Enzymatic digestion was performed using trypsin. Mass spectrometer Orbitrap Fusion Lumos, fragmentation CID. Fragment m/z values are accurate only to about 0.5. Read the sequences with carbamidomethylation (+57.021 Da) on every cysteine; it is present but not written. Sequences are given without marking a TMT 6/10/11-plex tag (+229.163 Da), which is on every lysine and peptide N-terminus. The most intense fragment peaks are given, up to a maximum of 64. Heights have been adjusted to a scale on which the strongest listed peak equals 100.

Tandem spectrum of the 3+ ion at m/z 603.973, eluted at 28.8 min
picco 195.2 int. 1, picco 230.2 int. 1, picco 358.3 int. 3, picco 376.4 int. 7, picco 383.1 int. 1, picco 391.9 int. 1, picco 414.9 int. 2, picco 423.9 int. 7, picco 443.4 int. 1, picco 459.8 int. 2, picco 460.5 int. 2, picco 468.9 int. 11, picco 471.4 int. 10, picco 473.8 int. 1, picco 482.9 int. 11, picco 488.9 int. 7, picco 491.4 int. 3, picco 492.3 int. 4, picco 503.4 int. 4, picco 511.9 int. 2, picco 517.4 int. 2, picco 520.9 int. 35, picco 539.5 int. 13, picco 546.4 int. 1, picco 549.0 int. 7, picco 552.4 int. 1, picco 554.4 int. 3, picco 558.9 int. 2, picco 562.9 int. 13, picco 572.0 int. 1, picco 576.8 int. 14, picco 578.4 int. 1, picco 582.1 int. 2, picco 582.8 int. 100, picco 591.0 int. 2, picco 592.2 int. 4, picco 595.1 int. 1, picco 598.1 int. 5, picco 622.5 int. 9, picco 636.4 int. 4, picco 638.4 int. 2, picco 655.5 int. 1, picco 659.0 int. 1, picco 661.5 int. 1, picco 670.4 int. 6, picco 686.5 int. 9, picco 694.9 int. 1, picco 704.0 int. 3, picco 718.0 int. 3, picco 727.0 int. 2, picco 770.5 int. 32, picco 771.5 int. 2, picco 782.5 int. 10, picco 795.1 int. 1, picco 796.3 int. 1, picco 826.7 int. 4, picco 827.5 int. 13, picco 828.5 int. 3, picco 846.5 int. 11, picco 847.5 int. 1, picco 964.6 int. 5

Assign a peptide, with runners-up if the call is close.
* QIPSDGHCM[Oxidation]YK, probability 0.99

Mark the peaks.
376.4 → y1
539.5 → y2
686.5 → y3
846.5 → y4
423.9 → y4++
492.3 → y5++
520.9 → y6++
670.4 → y9++
727.0 → y10++
471.4 → b2
770.5 → b5
827.5 → b6
964.6 → b7
482.9 → b7++
562.9 → b8++
636.4 → b9++
598.1 → precursor-H2O+++
771.5 → b5 M+1
847.5 → y4 M+1

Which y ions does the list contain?
y1, y2, y3, y4, y5, y6, y9 and y10.

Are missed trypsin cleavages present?
Missed sites: 0.

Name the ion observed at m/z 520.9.
m/z 520.9 is labelled y6++, which refers to the last 6 residues (GHCMYK), charge 2+.